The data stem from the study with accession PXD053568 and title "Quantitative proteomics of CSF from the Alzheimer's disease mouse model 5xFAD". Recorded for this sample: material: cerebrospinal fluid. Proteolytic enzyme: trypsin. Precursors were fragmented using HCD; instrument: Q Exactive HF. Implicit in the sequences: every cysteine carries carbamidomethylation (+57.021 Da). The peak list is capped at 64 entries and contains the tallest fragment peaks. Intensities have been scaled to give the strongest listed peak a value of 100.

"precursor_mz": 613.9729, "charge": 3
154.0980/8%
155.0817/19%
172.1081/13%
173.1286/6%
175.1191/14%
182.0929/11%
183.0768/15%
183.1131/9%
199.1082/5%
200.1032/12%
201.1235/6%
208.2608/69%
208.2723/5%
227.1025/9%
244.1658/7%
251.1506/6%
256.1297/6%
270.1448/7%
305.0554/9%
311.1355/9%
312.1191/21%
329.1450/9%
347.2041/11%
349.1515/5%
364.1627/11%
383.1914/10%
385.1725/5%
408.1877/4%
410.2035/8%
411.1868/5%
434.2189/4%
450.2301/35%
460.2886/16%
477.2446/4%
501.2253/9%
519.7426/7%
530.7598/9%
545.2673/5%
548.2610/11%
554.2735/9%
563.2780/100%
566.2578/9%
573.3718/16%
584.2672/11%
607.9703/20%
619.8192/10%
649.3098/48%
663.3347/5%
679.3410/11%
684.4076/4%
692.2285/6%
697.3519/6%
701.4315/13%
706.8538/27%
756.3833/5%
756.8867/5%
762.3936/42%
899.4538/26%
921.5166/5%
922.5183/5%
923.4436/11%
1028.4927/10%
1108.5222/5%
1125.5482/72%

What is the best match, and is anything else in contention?
QAEVSSIPEHLTNCVR, 0.99

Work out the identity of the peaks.
mz,ion
172.1081,a2
173.1286,int. SI-CO
175.1191,y1
182.0929,b2-H2O
183.0768,b2-NH3
183.1131,int. SI-H2O
199.1082,int. PE-CO
200.1032,b2
201.1235,int. SI
227.1025,int. PE
251.1506,int. HL
311.1355,b3-H2O
312.1191,b3-NH3
329.1450,b3
364.1627,int. PEH
410.2035,b4-H2O
411.1868,b4-NH3
434.2189,y3
450.2301,y7(2+)
477.2446,int. IPEH
530.7598,b10-H2O(2+)
548.2610,y4
554.2735,y9-H2O(2+)
563.2780,y9(2+)
584.2672,b6-H2O
607.9703,precursor-H2O(3+)
619.8192,y10(2+)
649.3098,y5
663.3347,y11(2+)
697.3519,b7-H2O
706.8538,y12(2+)
756.3833,y13(2+)
756.8867,y13(2+) 13C
762.3936,y6
899.4538,y7
923.4436,b9-H2O
1028.4927,y8
1108.5222,y9-NH3
1125.5482,y9

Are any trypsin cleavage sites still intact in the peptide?
None present.

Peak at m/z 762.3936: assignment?
That's y6 at m/z 762.3936, in other words the last 6 residues (LTNCVR), charge 1+.